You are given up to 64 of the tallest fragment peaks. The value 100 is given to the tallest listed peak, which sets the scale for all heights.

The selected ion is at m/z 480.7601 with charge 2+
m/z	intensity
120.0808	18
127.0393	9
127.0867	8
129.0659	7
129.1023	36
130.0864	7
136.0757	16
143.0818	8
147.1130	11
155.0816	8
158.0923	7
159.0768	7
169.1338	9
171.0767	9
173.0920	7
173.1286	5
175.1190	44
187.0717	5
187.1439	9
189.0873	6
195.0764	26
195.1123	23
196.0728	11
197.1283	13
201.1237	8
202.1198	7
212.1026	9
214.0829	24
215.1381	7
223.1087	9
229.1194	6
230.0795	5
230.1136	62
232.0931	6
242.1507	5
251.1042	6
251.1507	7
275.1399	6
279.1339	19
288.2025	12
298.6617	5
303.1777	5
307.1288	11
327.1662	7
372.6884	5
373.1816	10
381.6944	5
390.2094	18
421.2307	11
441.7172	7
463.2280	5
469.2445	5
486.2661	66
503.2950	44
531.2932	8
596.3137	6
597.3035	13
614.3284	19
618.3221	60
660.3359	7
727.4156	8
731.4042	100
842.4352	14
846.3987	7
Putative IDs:
* TQIDLSQR (almost certain, 99%)
Mods: none | Molecular formula: C39H69N13O15 | Theoretical neutral mass: 959.5036 Da | Intensity explained: 50% | Bonds covered: 6 of 7 | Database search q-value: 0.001 | Precursor neutral mass: 959.506 Da
Fragment matches: y1-NH3 = 158.0923 | internal-LS-CO = 173.1286 | y1 = 175.1190 | internal-LS = 201.1237 | a2 = 202.1198 | b2-H2O = 212.1026 | internal-ID = 229.1194 | b2 = 230.1136 | internal-QI = 242.1507 | y2 = 303.1777 | y3-NH3 = 373.1816 | y3 = 390.2094 | y7-H2O++ = 421.2307 | y4-NH3 = 486.2661 | y4 = 503.2950 | y5 = 618.3221 | y6 = 731.4042 | y7-NH3 = 842.4352

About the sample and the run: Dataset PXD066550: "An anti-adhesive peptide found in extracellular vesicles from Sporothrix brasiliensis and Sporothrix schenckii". Sample origin: Sporothrix sp. Digested with trypsin. Recorded with HCD fragmentation (instrument: Orbitrap Exploris 480).